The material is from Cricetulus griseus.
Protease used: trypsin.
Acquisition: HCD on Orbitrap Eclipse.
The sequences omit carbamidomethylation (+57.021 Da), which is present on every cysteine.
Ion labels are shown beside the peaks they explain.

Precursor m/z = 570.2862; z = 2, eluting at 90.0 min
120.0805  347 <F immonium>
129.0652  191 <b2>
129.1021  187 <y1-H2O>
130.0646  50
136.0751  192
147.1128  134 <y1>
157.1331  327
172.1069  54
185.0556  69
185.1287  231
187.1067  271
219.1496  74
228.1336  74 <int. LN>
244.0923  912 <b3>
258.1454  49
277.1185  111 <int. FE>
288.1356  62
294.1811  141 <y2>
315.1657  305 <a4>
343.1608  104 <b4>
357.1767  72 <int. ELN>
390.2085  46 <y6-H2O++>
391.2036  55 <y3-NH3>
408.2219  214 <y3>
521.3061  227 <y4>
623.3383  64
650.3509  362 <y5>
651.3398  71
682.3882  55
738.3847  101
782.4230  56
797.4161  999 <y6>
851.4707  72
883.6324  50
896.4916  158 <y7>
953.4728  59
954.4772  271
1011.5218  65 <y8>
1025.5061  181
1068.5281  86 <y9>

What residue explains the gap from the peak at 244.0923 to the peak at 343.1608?
The spacing comes out at 99.0685. That corresponds to valine (V), residue mass 99.0684.

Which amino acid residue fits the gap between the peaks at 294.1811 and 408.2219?
A difference of 114.0408 is observed; it matches asparagine (N), residue mass 114.0429.

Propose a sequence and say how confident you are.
{"AGDVFELNFK": 0.99}